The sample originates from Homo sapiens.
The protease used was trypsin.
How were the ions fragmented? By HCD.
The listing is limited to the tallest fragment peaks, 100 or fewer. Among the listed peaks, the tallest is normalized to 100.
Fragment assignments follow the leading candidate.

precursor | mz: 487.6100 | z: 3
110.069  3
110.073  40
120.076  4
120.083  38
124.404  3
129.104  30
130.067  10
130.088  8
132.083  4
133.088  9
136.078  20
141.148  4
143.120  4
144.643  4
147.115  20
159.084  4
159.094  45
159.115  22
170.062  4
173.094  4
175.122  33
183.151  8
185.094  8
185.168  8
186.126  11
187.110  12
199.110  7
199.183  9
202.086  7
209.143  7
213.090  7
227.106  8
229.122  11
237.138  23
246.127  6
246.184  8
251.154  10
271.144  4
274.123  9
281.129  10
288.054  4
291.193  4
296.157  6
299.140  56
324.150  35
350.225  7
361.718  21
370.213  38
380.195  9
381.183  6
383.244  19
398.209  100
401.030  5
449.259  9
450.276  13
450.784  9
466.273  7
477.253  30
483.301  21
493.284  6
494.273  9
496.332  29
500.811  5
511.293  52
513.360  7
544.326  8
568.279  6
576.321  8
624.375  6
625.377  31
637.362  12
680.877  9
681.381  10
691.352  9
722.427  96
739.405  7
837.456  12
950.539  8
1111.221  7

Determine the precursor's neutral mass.
The value is 1459.808 Da, the product of (m/z − 1.00728) and 3.

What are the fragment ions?
147.12 = y1, 246.18 = y2, 383.24 = y3, 496.33 = y4, 625.38 = y5, 722.43 = y6, 361.72 = y6 2+, 837.46 = y7, 950.54 = y8, 185.09 = b2, 299.14 = b3, 398.21 = b4, 511.29 = b5, 624.38 = b6, 739.41 = b7, 129.10 = y1-H2O, 130.09 = y1-NH3, 281.13 = b3-H2O, 380.20 = b4-H2O, 381.18 = b4-NH3, 493.28 = b5-H2O, 494.27 = b5-NH3, 271.14 = a3, 370.21 = a4, 483.30 = a5, 199.11 = internal PE-CO, 202.09 = internal SN, 209.14 = internal HV-CO, 213.09 = internal DP, 227.11 = internal PE, 229.12 = internal LD, 237.14 = internal HV, 251.15 = internal LH, 350.23 = internal LHV, 477.25 = internal PELH, 576.32 = internal PELHV, 110.07 = Imm-H

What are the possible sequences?
PSNVLLDPELHVK [90%]

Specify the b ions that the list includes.
b2, b3, b4, b5, b6 and b7.

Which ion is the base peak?
It is b4 at m/z 398.209: the first 4 residues (PSNV), charge 1+.